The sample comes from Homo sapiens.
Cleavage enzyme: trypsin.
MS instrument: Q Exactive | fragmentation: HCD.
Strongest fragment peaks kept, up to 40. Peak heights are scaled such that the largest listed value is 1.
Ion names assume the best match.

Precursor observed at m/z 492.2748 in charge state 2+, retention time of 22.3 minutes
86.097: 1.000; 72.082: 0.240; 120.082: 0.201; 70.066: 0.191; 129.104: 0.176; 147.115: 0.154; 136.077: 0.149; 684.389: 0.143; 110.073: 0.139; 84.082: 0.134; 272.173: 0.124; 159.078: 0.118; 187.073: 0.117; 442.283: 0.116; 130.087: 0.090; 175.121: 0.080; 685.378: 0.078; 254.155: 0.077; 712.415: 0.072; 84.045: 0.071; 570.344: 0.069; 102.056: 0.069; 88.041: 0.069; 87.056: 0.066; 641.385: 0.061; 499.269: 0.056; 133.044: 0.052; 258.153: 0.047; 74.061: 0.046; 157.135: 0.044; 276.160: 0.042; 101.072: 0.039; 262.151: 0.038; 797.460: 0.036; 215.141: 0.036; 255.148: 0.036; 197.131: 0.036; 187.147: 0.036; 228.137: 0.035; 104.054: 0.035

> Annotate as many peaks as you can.
immonium L/I (86.097), immonium P (70.066), y6 (684.389), y2 (272.173), a2 (159.078), b2 (187.073), y4 (442.283), y1 (175.121), immonium Q-17 (84.045), y5 (570.344), a1 (88.041), immonium N (87.056), immonium Q (101.072), y7 (797.460), y2-17 (255.148), internal LN (228.137)

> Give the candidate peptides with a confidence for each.
DALNQGLPR (firm)

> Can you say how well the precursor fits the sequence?
The theoretical value, m/z 492.2671, yields a relative error of +15.7 ppm.